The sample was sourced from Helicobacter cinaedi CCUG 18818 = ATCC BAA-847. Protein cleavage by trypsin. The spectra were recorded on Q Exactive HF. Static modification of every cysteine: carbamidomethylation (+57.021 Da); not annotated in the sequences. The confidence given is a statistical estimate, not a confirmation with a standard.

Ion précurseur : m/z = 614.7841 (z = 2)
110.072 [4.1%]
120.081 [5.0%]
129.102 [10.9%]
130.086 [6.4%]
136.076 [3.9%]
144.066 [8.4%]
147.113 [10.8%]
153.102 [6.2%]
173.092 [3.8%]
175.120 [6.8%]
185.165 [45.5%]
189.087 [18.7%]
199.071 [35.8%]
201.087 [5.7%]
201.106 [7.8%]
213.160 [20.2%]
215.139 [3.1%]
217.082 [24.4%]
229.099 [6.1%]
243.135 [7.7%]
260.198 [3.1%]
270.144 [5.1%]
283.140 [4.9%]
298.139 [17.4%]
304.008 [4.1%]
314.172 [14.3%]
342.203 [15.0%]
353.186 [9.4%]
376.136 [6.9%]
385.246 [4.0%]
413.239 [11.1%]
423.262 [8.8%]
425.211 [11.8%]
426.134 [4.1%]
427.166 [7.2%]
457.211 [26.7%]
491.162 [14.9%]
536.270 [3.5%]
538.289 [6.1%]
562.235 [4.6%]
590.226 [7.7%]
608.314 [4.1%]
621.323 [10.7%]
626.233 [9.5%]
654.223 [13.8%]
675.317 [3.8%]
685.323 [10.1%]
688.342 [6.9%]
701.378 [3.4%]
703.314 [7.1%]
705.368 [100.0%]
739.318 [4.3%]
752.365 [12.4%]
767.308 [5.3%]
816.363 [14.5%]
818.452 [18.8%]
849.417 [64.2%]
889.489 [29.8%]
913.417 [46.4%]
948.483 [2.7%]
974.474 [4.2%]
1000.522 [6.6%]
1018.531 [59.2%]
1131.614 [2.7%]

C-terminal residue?
Residue: lysine (K).

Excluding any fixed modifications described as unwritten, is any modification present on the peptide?
Yes, it has oxidation on M6.

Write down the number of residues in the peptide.
A total of 10 residues.

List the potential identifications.
DTVPMM(ox)DYLK
Confidence in the match: good

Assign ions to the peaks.
| m/z | ion |
|---|---|
| 147.113 | y1 |
| 260.198 | y2 |
| 423.262 | y3 |
| 538.289 | y4 |
| 685.323 | y5 |
| 816.363 | y6 |
| 913.417 | y7 |
| 457.211 | y7²⁺ |
| 217.082 | b2 |
| 129.102 | y1-H2O |
| 130.086 | y1-NH3 |
| 621.323 | y5-CH4SO |
| 752.365 | y6-CH4SO |
| 849.417 | y7-CH4SO |
| 425.211 | y7-CH4SO²⁺ |
| 948.483 | y8-CH4SO |
| 199.071 | b2-H2O |
| 298.139 | b3-H2O |
| 189.087 | a2 |
| 376.136 | PMM(ox) internal |
| 426.134 | M(ox)DY internal |
| 491.162 | PMM(ox)D internal |
| 654.223 | PMM(ox)DY internal |
| 767.308 | PMM(ox)DYL internal |
| 136.076 | Y immonium |

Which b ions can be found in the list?
b2.

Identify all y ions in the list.
y1, y2, y3, y4, y5, y6 and y7.

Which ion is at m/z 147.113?
At m/z 147.113 the ion is y1, which denotes the last residue (K), charge 1+.